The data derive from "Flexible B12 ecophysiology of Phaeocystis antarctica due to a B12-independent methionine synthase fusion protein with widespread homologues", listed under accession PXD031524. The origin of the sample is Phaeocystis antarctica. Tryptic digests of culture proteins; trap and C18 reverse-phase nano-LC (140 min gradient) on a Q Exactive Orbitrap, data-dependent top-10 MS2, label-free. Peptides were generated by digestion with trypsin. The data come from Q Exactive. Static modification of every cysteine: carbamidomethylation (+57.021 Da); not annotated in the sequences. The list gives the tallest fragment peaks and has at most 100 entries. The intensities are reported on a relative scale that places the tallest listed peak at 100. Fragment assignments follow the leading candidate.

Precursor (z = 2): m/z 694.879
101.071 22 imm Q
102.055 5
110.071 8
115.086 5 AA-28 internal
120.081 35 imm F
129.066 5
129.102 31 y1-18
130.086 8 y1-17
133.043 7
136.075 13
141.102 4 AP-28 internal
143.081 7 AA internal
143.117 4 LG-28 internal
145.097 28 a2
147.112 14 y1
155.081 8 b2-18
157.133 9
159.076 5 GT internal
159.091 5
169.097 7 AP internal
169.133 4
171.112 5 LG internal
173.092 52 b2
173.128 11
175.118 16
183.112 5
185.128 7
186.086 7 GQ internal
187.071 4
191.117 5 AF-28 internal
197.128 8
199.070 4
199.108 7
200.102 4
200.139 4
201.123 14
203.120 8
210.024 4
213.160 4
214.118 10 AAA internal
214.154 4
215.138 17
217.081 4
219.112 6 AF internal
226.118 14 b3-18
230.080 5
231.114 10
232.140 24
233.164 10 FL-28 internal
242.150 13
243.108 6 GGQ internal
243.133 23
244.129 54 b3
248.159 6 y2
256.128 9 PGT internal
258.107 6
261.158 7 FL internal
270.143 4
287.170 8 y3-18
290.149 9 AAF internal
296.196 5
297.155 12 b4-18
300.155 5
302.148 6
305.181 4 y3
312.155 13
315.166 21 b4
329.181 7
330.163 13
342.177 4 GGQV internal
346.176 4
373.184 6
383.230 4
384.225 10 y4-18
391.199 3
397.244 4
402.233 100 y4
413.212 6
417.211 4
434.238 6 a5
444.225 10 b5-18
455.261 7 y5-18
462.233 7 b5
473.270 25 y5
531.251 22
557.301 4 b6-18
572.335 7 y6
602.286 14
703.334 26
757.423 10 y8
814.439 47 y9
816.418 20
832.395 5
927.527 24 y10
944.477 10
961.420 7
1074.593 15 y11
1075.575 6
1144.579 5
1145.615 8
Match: TAAAFLGGQVAPGTK
Confidence in the match: firm
Competing matches: nothing close
Elemental formula: C62H101N17O19
Calculated mass: 1387.7460 Da
Explained intensity: 60%
Backbone bonds with an ion: 12 of 14
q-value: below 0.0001
Species: Phaeocystis antarctica
Observed mass: 1387.743 Da